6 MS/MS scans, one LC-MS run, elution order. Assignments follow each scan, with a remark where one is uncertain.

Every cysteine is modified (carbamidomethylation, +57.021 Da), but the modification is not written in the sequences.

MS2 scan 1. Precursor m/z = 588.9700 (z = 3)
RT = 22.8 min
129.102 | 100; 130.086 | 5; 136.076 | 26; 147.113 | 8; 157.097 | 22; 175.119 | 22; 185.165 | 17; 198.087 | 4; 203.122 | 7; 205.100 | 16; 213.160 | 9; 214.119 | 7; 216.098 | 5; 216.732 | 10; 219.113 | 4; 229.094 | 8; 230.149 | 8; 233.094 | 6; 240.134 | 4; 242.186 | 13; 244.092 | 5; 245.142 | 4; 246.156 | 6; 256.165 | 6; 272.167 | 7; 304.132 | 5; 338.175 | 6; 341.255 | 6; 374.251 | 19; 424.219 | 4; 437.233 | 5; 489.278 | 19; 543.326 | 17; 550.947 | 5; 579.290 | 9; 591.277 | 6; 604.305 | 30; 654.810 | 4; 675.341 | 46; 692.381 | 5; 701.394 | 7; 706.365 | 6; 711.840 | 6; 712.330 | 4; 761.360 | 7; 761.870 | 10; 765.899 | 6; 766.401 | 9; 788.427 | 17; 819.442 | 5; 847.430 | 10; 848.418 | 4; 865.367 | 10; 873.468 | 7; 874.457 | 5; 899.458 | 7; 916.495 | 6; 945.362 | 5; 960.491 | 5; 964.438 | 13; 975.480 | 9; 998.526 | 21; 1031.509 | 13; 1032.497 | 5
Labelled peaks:
675.341,y(6)
604.305,y(5)
136.076,Y immonium
175.119,y(1)
489.278,y(4)
374.251,y(3)
788.427,y(7)
1031.509,y(9)
242.186,b(2)
899.458,y(8)-NH3
246.156,y(2)
338.175,y(6) 2+
341.255,b(3)
654.810,y(11) 2+
712.330,y(12) 2+
848.418,b(7)
245.142,y(4) 2+
Candidates:
#1 IKVN[Deamidated]NYDQLADDKAR picked at isotope +1 - 60%
#2 IKVNNYDQLADDKAR picked at isotope +2 - 25%
A deamidated peptide is hard to tell from a heavier isotope of the unmodified one.

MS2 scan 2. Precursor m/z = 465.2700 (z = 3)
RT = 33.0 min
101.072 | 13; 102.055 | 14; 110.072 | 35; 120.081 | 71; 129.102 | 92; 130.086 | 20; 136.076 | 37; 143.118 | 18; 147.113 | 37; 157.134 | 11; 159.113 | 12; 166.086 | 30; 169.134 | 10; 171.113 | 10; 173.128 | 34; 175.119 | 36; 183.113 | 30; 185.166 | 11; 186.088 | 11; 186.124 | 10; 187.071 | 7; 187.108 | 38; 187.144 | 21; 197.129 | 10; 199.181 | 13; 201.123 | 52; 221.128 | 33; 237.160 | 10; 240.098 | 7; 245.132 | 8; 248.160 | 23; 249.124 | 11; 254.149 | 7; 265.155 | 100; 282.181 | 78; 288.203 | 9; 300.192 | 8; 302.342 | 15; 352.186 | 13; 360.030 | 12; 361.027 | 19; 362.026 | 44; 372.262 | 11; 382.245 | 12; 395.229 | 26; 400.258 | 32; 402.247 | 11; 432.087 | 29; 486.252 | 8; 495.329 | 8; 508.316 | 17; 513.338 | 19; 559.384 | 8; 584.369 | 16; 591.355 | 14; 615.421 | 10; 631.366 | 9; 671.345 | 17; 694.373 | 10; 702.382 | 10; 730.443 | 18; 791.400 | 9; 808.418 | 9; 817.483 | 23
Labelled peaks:
129.102,y(1)-H2O
120.081,F immonium
147.113,y(1)
400.258,b(4)
395.229,y(3)
248.160,y(2)
130.086,y(1)-NH3
513.338,b(5)
508.316,y(4)
584.369,b(6)
102.055,E immonium
382.245,b(4)-H2O
372.262,a(4)
694.373,y(6)
186.124,b(2)
808.418,y(7)
791.400,y(7)-NH3
495.329,b(5)-H2O
Candidates:
#1 KGTILANGELFTK picked at isotope +2 - 99%

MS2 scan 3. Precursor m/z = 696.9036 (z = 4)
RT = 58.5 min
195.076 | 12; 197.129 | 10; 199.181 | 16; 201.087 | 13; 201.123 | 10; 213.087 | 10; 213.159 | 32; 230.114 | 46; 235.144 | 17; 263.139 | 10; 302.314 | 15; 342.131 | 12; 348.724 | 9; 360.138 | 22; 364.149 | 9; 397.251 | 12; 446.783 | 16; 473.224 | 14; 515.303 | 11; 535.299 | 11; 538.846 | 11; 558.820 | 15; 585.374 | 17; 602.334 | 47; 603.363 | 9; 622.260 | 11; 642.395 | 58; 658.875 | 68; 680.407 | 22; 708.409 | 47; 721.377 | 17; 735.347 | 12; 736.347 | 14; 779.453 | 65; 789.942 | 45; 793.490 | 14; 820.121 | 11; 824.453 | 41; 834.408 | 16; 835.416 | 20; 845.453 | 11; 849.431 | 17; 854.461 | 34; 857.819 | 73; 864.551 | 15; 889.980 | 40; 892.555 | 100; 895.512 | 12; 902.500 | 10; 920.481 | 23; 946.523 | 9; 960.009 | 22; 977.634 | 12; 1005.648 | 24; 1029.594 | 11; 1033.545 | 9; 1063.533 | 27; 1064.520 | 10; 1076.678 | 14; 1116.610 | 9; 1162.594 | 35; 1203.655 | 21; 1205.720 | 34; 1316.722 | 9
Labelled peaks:
892.555,b(8)
857.819,y(23) 3+
658.875,y(12) 2+
779.453,y(7)
642.395,y(6)
708.409,y(13) 2+
602.334,y(11) 2+
789.942,y(14) 2+
889.980,y(16) 2+
854.461,y(15) 2+
1205.720,b(11)
213.159,b(2)
1005.648,b(9)
1203.655,y(11)
585.374,y(5)
235.144,YV-CO internal
446.783,b(8) 2+
558.820,y(10) 2+
793.490,b(7)
1076.678,b(10)
201.087,AE internal
397.251,b(7) 2+
895.512,y(24) 3+
1029.594,y(9)
845.453,y(15)-H2O 2+
515.303,y(9) 2+
820.121,y(22) 3+
538.846,b(10) 2+
197.129,VP internal
263.139,YV internal
201.123,LS internal
348.724,b(6) 2+
946.523,b(17) 2+
1316.722,y(12)
1116.610,y(10)
603.363,b(11) 2+
364.149,AEY internal
Candidates:
#1 VIIDRVPVIAEYVLSSHLHGPSLLR picked at isotope +1 - 99%

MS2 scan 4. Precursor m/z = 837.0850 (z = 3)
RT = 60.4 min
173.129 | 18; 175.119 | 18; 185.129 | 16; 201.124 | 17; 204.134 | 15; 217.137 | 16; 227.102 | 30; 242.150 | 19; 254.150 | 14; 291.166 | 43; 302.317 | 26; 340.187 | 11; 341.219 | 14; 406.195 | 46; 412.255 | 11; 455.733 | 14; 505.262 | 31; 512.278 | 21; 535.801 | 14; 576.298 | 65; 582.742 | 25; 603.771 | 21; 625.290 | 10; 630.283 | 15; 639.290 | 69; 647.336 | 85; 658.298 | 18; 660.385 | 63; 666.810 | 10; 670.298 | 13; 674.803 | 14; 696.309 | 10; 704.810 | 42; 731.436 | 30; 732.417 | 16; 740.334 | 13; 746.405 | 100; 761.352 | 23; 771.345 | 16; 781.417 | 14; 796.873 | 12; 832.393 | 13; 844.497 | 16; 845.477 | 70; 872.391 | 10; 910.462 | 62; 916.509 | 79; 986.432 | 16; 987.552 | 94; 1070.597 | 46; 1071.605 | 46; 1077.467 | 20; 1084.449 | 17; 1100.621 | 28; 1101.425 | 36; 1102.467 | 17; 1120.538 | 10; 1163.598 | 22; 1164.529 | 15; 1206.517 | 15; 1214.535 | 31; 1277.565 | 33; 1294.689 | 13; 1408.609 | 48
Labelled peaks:
746.405,y(8)
987.552,y(11)
647.336,y(7)
916.509,y(10)
845.477,y(9)
639.290,b(11) 2+
576.298,y(6)
1408.609,b(12)
406.195,y(4)
291.166,y(3)
704.810,b(12) 2+
1277.565,b(11)
505.262,y(5)
1100.621,y(12)
761.352,b(13) 2+
603.771,b(10) 2+
242.150,AAV internal
173.129,a(2)
201.124,b(2)
185.129,IA internal
204.134,y(2)
630.283,b(11)-H2O 2+
341.219,AAVV internal
832.393,b(15) 2+
796.873,b(14) 2+
Candidates:
#1 LSSFNDREQEAMIAAVVAAVDSGK picked at isotope +1 - 99%

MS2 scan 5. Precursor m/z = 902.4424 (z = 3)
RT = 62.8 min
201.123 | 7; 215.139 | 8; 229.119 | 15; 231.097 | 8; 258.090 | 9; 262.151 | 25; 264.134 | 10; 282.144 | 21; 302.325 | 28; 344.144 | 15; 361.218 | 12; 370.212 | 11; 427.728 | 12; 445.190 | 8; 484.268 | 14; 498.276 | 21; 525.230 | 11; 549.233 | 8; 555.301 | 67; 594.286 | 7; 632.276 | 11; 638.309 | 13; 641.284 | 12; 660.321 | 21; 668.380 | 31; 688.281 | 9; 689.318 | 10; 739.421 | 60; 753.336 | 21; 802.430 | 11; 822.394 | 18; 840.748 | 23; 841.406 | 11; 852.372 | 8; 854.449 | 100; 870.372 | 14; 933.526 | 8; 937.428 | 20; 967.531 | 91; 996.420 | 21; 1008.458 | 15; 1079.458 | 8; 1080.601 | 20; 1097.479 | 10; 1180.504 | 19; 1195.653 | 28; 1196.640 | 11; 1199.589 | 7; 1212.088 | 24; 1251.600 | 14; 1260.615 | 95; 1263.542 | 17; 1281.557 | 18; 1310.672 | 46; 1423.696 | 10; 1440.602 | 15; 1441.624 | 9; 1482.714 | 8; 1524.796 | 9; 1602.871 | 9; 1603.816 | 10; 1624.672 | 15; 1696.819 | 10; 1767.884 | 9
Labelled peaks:
854.449,y(8)
1260.615,y(24) 2+
967.531,y(9)
555.301,y(5)
739.421,y(7)
1310.672,y(12)
668.380,y(6)
1195.653,y(11)
262.151,y(2)
1212.088,y(23) 2+
840.748,y(24) 3+
498.276,y(4)
282.144,b(3)
1080.601,y(10)
937.428,b(9)
1180.504,b(12)
822.394,b(8)
1281.557,b(13)
1263.542,b(13)-H2O
344.144,DID internal
1624.672,b(16)
229.119,DI internal
1008.458,b(10)
484.268,y(9) 2+
1251.600,y(24)-H2O 2+
638.309,PPSQDI internal
427.728,y(8) 2+
361.218,y(3)
525.230,PPSQD internal
370.212,y(7) 2+
264.134,b(3)-H2O
1696.819,y(16)
1767.884,y(17)
1524.796,y(14)
215.139,TI internal
445.190,DTID internal
594.286,b(6)
201.123,DI-CO internal
Candidates:
#1 SPPPSQDIDAGDTIDDIIDALGHVSR picked at isotope +1 - 95%

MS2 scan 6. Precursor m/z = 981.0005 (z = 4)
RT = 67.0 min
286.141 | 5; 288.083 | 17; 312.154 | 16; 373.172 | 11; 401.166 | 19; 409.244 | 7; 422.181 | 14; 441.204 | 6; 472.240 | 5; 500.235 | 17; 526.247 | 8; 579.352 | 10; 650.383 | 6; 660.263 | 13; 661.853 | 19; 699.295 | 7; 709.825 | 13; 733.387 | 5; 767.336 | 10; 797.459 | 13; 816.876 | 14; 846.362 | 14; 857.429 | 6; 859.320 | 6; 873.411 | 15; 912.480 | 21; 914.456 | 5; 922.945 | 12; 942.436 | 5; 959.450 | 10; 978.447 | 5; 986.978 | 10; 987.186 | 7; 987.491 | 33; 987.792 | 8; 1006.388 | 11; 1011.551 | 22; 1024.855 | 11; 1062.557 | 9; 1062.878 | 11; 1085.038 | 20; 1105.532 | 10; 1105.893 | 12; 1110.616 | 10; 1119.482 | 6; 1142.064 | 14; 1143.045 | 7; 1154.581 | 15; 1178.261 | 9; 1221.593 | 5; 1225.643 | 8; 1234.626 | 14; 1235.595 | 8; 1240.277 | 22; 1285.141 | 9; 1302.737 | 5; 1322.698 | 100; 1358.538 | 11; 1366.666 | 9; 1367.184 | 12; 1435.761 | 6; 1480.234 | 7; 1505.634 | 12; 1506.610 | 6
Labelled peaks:
1240.277,y(34) 3+
1085.038,y(20) 2+
873.411,y(16) 2+
1154.581,y(31) 3+
1234.626,y(23) 2+
1142.064,y(21) 2+
422.181,y(3)
816.876,y(15) 2+
709.825,y(13) 2+
922.945,y(17) 2+
1024.855,y(28) 3+
767.336,y(14) 2+
986.978,y(18) 2+
1062.557,y(29) 3+
1178.261,y(32) 3+
1285.141,y(24) 2+
1366.666,y(25) 2+
1480.234,y(27) 2+
978.447,y(18)-NH3 2+
286.141,VGE internal
Candidates:
#1 TVGEAFELINLYTGKNPVQVLVDAVANSGPREDSCR picked at isotope +2 - 98%

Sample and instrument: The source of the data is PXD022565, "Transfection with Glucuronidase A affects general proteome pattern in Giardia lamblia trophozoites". In terms of species, the sample is from Giardia duodenalis assemblage B. The sample: strain: WBC6; material: trophozoites; genotype: wild type (untransfected); medium: modified TYI-S-33. Digested with trypsin. Mass spectrometer Q Exactive HF, fragmentation HCD.